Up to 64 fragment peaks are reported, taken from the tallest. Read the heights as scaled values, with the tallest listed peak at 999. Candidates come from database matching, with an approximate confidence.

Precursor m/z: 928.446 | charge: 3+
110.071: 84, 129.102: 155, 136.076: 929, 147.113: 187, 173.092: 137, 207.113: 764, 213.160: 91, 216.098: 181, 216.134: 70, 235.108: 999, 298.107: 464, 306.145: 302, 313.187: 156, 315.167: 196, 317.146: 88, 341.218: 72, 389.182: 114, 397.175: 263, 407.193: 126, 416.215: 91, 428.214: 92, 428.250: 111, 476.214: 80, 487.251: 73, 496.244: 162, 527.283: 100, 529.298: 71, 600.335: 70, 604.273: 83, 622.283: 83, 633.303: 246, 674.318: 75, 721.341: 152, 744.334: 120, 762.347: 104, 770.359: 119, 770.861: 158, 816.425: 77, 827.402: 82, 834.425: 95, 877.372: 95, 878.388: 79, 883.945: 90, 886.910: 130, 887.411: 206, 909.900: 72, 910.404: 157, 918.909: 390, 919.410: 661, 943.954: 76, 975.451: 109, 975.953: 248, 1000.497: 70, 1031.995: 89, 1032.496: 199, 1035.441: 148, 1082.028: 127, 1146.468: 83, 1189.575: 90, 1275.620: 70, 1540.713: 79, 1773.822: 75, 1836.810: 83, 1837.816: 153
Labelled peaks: 147.113 is y1; 298.107 is y2; 397.175 is y3; 496.244 is y4; 633.303 is y5; 762.347 is y6; 877.372 is y7; 1035.441 is y9; 1836.810 is y16; 918.909 is y16++; 975.451 is y17++; 1031.995 is y18++; 235.108 is b2; 306.145 is b3; 407.193 is b4; 622.283 is b6; 129.102 is y1-H2O; 744.334 is y6-H2O; 1146.468 is y10-NH3; 886.910 is y16-CH4SO++; 909.900 is y16-H2O++; 910.404 is y16-NH3++; 389.182 is b4-H2O; 476.214 is b5-H2O; 604.273 is b6-H2O; 816.425 is b8-H2O; 207.113 is a2; 173.092 is int AT; 213.160 is int VL; 216.098 is int SQ; 216.134 is int SK; 313.187 is int PSK; 315.167 is int SQV; 317.146 is int TSQ; 341.218 is int QVL; 416.215 is int TSQV; 428.214 is int PSKD; 428.250 is int SQVL; 527.283 is int PSKDV; 674.318 is int PSKDVM[Oxidation]; 110.071 is imm(H); 136.076 is imm(Y); 887.411 is y16-CH4SO++ 13C; 919.410 is y16++ 13C; 975.953 is y17++ 13C; 1032.496 is y18++ 13C; 1837.816 is y16 13C
Sequence: YAATSQVLLPSKDVM[Oxidation]QGTDEHVVC[Trioxidation]K 90%
PTMs: oxidation on M15 and trioxidation on C24
Elemental formula: C117H191N31O43S2
Matched intensity: 86%
From protein: Immunoglobulin heavy constant mu (IGHM, P01871)
Measured neutral mass: 2782.316 Da

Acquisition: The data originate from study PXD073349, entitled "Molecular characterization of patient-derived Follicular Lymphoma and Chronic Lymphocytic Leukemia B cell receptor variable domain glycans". Source organism: Homo sapiens. The study characterises N-glycans occupying variable domain glycosylation sites of B cell receptors from patient-derived follicular lymphoma tumours, with chronic lymphocytic leukemia B cell clones as comparators. Immunoglobulins (IgG and IgM BCRs) were separated on gels and bands were digested and analysed by glycopeptide LC-MS; molecular dynamics relates glycan processing to site accessibility. Recorded for this sample: material: B cell receptor immunoglobulin (gel band); isotype: IgM. Proteins were cut into peptides with trypsin. Run on Orbitrap Exploris 480.